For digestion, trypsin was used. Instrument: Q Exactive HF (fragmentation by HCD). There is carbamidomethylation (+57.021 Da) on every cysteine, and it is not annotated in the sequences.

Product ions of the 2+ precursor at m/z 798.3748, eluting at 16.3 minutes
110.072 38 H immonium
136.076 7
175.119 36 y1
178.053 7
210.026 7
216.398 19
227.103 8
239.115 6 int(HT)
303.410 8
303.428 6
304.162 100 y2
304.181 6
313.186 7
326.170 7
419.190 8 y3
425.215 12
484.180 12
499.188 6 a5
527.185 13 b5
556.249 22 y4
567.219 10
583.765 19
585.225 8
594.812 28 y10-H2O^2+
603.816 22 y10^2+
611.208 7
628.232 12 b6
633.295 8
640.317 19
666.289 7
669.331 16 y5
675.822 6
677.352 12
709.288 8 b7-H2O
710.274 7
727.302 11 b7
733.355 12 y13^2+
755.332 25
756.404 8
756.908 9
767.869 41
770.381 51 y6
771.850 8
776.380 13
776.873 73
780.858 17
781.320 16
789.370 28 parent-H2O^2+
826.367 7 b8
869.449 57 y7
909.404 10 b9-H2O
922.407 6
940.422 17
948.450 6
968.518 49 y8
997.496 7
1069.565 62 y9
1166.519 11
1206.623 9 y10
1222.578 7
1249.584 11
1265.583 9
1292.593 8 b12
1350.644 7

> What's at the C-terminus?
Arginine, R.

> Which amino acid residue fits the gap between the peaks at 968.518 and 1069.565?
The residue mass of threonine (T) is 101.048, which matches the gap of 101.047.

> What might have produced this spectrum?
* [Carbamyl]-SSGDHTVVTLHDER, high, 85%

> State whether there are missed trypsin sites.
It has none.

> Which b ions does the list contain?
b5, b6, b7, b8 and b12.

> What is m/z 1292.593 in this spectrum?
The peak at m/z 1292.593 is b12: the first 12 residues (SSGDHTVVTLHD), charge 1+.

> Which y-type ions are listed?
y1, y2, y3, y4, y5, y6, y7, y8, y9, y10 and y13.